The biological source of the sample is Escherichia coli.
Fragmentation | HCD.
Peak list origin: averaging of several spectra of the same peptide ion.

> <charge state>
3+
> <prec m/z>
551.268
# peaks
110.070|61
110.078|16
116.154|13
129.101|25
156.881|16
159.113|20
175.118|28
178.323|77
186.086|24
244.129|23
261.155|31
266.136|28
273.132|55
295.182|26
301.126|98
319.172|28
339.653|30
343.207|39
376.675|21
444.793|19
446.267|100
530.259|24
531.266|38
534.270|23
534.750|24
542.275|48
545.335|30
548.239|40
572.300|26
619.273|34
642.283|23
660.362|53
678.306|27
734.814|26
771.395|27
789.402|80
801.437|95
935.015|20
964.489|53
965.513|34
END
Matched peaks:
m/z 175.118: y1 +R
m/z 446.267: y4 +SAL
m/z 545.335: y5 +V
m/z 660.362: y6 +D
m/z 789.402: y7 +E
m/z 531.266: b5
m/z 266.136: b5^2+
m/z 678.306: b6 +M(+15.99)
m/z 339.653: b6^2+
m/z 771.395: y7-18
Candidates:
* RVAM(+15.99)GM(+15.99)GQEDVSALR (prob. 99%)
Mods: oxidation on M4 and oxidation on M6 | Formula: C65H114N22O24S2 | Cleavages seen: 7 of 14 | Residues whose order the peaks leave open: R1-G5, G7-Q8, S12-L14